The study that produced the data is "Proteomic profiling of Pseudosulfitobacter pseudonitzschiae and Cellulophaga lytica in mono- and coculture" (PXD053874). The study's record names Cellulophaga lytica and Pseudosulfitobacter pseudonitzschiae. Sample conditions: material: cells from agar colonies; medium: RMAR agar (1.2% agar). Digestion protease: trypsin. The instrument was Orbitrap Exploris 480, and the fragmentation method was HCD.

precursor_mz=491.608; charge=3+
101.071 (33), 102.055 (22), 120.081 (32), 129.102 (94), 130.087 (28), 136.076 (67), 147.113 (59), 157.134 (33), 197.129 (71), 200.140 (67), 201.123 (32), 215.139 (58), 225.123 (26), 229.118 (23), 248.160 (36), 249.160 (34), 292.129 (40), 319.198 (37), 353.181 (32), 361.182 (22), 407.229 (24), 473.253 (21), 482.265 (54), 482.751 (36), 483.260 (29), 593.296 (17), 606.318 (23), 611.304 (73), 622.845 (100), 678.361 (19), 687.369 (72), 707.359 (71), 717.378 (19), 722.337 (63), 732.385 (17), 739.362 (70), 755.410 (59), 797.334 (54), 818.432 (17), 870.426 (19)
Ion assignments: 147.113 -> y1; 732.385 -> y7; 622.845 -> y12^2; 687.369 -> y13^2; 229.118 -> b2; 129.102 -> y1-H2O; 130.087 -> y1-NH3; 200.140 -> y2-H2O; 407.229 -> y8-H2O^2; 678.361 -> y13-H2O^2; 201.123 -> a2; 102.055 -> imm(E)
Best match: VEGLDKVKADEAAK (prob. 90%)
Elemental formula: C63H109N17O23
Calculated monoisotopic mass: 1471.7882 Da
Bonds covered: 4 of 13
Protein's organism: Cellulophaga lytica
Neutral mass: 1471.802 Da